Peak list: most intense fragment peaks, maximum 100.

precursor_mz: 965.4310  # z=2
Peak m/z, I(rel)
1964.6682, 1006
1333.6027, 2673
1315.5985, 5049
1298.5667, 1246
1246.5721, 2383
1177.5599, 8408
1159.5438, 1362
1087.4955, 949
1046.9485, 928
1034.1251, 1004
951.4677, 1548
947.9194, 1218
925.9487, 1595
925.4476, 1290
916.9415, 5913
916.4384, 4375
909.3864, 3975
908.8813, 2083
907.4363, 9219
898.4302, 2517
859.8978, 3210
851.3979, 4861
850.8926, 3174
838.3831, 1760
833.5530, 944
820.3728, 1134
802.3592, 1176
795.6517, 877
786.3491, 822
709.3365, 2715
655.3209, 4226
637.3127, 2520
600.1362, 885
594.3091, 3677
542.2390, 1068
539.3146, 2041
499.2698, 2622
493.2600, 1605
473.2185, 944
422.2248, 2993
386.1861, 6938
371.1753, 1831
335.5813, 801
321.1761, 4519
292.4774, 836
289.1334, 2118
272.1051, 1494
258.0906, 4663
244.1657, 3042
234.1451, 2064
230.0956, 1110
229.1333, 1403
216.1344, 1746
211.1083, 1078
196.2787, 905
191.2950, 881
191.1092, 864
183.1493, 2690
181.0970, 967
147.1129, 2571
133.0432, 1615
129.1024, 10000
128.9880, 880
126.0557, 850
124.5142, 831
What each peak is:
- 129.10: y1-H2O
- 133.04: immonium C(cam)
- 147.11: y1
- 183.15: a2
- 216.13: y2-H2O
- 234.15: y2
- 321.18: y3
- 371.18: b3
- 386.19: internal-PC(+57.02)K
- 422.22: y4
- 473.22: internal-PC(+57.02)KS
- 493.26: y5
- 499.27: b4
- 594.31: y6
- 655.32: b6-H3PO4
- 709.34: y7
- 820.37: y8-H2O
- 838.38: y8
- 859.90: y16-H3PO4 2+
- 908.88: y16 2+
- 909.39: y16 2+ iso1
- 916.44: parent-H3PO4 2+
- 916.94: parent-H3PO4 2+ iso1
- 951.47: y9
- 1159.54: y11-H2O
- 1177.56: y11
- 1246.57: y12-H3PO4
- 1333.60: y13-H3PO4
Matches:
#1 IPC(+57.02)KSS(+79.97)PELEDTATSSK, probability 0.80
#2 IPC(+57.02)KS(+79.97)SPELEDTATSSK, probability 0.15
From protein: Proliferation marker protein Ki-67 (MKI67, P46013) | Measured neutral mass: 1928.847 Da

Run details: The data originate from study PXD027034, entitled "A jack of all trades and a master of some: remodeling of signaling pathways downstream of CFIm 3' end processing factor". In terms of species, the sample is from Homo sapiens. The sample: material: cultured cells (cell line). Spectra were acquired on Q Exactive HF.